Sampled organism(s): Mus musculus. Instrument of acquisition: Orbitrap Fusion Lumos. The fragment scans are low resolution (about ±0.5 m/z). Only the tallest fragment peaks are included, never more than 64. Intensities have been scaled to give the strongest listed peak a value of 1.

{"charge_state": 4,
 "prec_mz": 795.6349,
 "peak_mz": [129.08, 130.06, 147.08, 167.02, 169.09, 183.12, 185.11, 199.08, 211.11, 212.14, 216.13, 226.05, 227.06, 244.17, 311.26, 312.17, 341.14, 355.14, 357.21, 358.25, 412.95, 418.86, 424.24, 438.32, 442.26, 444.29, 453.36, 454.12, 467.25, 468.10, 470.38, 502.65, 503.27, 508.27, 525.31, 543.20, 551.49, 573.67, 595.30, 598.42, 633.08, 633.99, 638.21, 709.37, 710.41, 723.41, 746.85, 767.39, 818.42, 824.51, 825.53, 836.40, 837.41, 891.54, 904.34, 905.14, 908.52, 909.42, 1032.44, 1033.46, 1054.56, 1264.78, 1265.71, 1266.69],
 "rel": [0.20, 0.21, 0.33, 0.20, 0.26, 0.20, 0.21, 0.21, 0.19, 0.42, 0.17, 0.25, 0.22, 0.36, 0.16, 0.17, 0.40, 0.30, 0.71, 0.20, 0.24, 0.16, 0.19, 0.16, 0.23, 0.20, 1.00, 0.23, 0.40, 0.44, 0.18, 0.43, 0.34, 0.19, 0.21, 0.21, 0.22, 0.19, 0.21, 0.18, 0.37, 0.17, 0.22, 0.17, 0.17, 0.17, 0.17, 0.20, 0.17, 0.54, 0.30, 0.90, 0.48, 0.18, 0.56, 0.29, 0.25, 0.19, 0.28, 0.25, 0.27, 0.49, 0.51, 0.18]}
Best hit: ITNHEDGS(ph)PVNEPNETTPLTEPEKLPLK
P(correct): 0.80
Close rivals: ITNHEDGSPVNEPNETT(ph)PLTEPEKLPLK, 0.15
Positional isomers that this scan does not fully resolve.
Protein match: Neural cell adhesion molecule 2 (Ncam2, O35136); Location: 779-806; Organism: Mus musculus
Peaks accounted for, taking the likeliest candidate: 836.40 is b8-H3PO4, 357.21 is y3, 904.34 is y16++ or b24+++, 824.51 is y7, 1264.78 is y11, 837.41 is b8-H3PO4 isotope, 468.10 is b8++, 467.25 is b9-H3PO4++, 633.08 is y11++, 147.08 is y1, 825.53 is y7 isotope, 1032.44 is b10-H3PO4, 1054.56 is y9, 412.95 is y7++, 638.21 is b12-H3PO4++, 595.30 is b5, 130.06 is y1-NH3, 767.39 is b7, 358.25 is y3 isotope, 129.08 is y1-H2O, 573.67 is b11-H3PO4++, 598.42 is y5, 470.38 is y4, 710.41 is y6-NH3 or b6, 312.17 is b3-NH3, 418.86 is b8-H3PO4++